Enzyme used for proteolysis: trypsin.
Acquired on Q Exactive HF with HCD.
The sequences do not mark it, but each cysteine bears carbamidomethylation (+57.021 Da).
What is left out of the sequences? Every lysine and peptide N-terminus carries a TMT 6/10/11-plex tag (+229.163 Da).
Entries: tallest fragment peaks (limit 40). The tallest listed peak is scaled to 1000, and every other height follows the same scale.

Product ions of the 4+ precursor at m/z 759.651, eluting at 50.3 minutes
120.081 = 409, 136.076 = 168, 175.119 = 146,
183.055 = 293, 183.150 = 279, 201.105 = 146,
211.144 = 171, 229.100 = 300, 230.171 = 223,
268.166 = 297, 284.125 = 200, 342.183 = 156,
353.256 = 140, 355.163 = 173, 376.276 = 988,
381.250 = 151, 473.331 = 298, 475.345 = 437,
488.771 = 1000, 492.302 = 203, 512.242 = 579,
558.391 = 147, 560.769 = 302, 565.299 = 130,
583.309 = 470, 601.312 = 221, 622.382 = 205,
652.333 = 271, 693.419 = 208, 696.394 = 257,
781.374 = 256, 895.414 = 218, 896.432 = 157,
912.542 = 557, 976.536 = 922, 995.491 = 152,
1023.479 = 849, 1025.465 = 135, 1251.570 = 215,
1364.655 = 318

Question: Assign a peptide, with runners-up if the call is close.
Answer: VYCENQPMLPIGLSDIPGEAM[+15.9949]VK
Probability correct: 0.99
Also possible: none in contention

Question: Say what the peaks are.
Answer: 376.28 is y1, 475.35 is y2, 622.38 is y3, 693.42 is y4, 976.54 is y7, 488.77 is y7++, 492.30 is b2, 652.33 is b3, 781.37 is b4, 895.41 is b5, 1023.48 is b6, 1251.57 is b8, 1364.66 is b9, 912.54 is y7-CH4SO, 183.15 is int(LP-CO), 201.11 is int(PM-CO), 211.14 is int(LP), 229.10 is int(PM), 268.17 is int(PIG), 284.13 is int(PGE), 342.18 is int(PML), 355.16 is int(PGEA), 381.25 is int(LPIG), 583.31 is int(PIGLSD), 136.08 is immonium Y, 230.17 is cleaved tag

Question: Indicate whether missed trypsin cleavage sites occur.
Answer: Missed cleavages: none.

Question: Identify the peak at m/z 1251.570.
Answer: You are looking at b8 at m/z 1251.570, which corresponds to the first 8 residues (VYCENQPM), charge 1+.

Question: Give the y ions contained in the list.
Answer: y1, y2, y3, y4 and y7.

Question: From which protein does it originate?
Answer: Casein kinase II subunit beta (Csnk2b, P67874), residues 112 to 134; number of other genes with the same peptide: 1.